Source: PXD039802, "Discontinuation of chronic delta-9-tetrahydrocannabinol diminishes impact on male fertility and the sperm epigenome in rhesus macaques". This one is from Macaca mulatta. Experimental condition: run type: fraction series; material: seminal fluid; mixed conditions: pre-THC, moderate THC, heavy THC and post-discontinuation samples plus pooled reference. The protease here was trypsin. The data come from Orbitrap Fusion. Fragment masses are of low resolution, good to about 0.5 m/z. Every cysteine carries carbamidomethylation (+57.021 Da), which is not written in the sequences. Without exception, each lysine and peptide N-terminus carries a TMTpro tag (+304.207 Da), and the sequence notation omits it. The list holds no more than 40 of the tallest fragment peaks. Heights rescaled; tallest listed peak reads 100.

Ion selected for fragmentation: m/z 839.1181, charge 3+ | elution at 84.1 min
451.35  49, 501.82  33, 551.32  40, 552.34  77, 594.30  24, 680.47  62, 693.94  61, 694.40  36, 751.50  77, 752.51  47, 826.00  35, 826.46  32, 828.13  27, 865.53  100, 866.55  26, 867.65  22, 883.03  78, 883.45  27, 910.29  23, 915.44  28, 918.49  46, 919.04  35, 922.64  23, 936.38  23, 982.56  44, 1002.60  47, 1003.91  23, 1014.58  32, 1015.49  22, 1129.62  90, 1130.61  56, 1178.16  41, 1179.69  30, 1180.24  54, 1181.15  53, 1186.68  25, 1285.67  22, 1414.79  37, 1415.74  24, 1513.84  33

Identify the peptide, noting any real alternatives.
FNWYVDGVEVHNAQTK (firm)

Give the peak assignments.
451.35: y1, 552.34: y2, 680.47: y3, 751.50: y4, 865.53: y5, 1002.60: y6, 551.32: y7²⁺, 693.94: y10²⁺, 915.44: b4, 1014.58: b5, 1129.62: b6, 1186.68: b7, 1285.67: b8, 1414.79: b9, 1513.84: b10, 826.00: b11²⁺, 918.49: b13²⁺, 982.56: b14²⁺, 866.55: y5 isotope, 1015.49: b5 isotope, 1130.61: b6 isotope, 1415.74: b9 isotope

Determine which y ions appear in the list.
y1, y2, y3, y4, y5, y6, y7 and y10.

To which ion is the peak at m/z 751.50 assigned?
m/z 751.50 = y4; the last 4 residues (AQTK), charge 1+.